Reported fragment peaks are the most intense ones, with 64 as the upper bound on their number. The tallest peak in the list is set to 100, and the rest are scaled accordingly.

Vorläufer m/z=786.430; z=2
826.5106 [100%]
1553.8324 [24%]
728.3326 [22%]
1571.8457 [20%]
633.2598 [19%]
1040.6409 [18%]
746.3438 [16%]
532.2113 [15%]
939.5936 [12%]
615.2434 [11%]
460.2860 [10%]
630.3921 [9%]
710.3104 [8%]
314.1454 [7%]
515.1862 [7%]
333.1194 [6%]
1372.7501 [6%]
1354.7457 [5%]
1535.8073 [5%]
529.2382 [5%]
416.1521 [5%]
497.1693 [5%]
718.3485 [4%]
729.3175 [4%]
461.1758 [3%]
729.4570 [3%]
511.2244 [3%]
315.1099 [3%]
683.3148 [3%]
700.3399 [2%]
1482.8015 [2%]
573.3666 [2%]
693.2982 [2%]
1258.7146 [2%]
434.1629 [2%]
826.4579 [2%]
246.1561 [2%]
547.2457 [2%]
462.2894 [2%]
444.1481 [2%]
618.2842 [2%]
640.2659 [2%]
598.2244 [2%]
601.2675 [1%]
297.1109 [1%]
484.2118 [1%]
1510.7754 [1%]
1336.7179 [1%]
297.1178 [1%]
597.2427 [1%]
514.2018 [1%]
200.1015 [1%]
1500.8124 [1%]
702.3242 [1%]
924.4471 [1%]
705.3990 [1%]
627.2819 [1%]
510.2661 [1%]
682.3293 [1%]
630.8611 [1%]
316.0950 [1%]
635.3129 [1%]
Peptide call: AQNW[Dioxidation]TIPVGITIAR
Confidence: strong, 90%
Alternatives: none
Molecular formula: C70H114N20O21
Share of listed intensity explained: 79%
Backbone bonds with an ion: 11 of 13
Protein: Outer membrane autotransporter barrel domain protein (Amuc_0687, B2UPY9)
Location: 940-953
Organism: Akkermansia muciniphila
Precursor neutral mass: 1570.845 Da
Residues whose order the peaks leave open: T11-I12, A13-R14
Peak identities:
- 246.1561: y2 +AR
- 460.2860: y4 +TI
- 573.3666: y5 +I
- 630.3921: y6 +G
- 729.4570: y7 +V
- 826.5106: y8 +P
- 939.5936: y9 +I
- 1040.6409: y10 +T
- 1258.7146: y11 +W[Dioxidation]
- 1372.7501: y12 +N
- 1500.8124: y13 +Q
- 200.1015: b2 +AQ
- 314.1454: b3 +N
- 532.2113: b4 +W[Dioxidation]
- 633.2598: b5 +T
- 746.3438: b6 +I
- 1354.7457: y12-H2O
- 1482.8015: y13-H2O
- 297.1178: b3-NH3
- 514.2018: b4-H2O
- 515.1862: b4-NH3
- 615.2434: b5-H2O
- 728.3326: b6-H2O
- 729.3175: b6-NH3
- 924.4471: b8-H2O
- 718.3485: a6
- 1571.8457: parent
- 333.1194: internal-NW[Dioxidation]
- 416.1521: internal-NW[Dioxidation]T-H2O
- 434.1629: internal-NW[Dioxidation]T
- 461.1758: internal-QNW[Dioxidation]
- 547.2457: internal-NW[Dioxidation]TI

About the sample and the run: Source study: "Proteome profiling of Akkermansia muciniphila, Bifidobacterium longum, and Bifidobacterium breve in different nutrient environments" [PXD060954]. Origin (species): Akkermansia muciniphila ATCC BAA-835. The study asks how glycans shape growth and protein expression of Akkermansia muciniphila, Bifidobacterium breve and Bifidobacterium longum in monoculture and pairwise co-culture. Cultures were grown anaerobically for 24 h in BHI base medium alone or with glucose + N-acetylglucosamine, mucin or arabinoxylan, with three biological replicates each, and analysed by label-free proteomics. Proteins were cut into peptides with trypsin. Note that the instrument was timsTOF Pro.